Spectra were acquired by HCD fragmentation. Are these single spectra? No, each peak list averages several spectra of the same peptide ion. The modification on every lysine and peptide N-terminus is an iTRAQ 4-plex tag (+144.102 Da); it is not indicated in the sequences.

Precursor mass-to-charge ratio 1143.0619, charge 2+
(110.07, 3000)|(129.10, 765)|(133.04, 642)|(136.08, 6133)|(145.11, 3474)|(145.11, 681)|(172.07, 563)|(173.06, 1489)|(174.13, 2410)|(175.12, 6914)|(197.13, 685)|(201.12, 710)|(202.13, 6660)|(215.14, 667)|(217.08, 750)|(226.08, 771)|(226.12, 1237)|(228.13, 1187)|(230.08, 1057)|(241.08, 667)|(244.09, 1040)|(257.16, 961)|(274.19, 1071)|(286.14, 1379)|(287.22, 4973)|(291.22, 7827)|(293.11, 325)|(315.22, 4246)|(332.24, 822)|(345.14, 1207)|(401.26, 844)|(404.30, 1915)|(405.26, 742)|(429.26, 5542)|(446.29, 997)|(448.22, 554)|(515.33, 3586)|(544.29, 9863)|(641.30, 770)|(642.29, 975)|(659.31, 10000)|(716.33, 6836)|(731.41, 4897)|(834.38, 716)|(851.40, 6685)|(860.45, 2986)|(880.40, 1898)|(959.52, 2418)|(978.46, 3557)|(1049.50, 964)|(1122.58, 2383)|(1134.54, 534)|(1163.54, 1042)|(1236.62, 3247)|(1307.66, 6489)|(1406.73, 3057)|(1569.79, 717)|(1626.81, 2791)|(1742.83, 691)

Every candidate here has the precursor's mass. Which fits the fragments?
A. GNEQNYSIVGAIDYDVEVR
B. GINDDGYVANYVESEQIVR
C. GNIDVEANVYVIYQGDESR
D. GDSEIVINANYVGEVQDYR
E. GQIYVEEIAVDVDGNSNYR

Final answer: B, GINDDGYVANYVESEQIVR. Compare the matched b and y ions: 3 for A, 21 for B, 4 for C, 2 for D and 3 for E.

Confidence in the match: secure, 99%
Ion assignments:
- 659.31: b5
- 544.29: b4
- 175.12: y1
- 716.33: b6
- 202.13: b1
- 1307.66: y11
- 136.08: immonium Y
- 429.26: b3
- 287.22: a2
- 731.41: y6
- 315.22: b2
- 515.33: y4
- 978.46: b8
- 145.11: intact tag
- 1236.62: y10
- 1406.73: y12
- 860.45: y7
- 1626.81: y14
- 959.52: y8
- 174.13: a1
- 1122.58: y9
- 173.06: DG internal
- 345.14: SEQ internal
- 228.13: IN internal
- 274.19: y2
- 230.08: ND internal
- 1163.54: b10
- 642.29: b5-17
- 1049.50: b9
- 257.16: y2-17
- 401.26: a3
- 641.30: b5-18
- 217.08: ES internal
- 1569.79: y13
- 448.22: YVAN internal
- 1134.54: p-17^2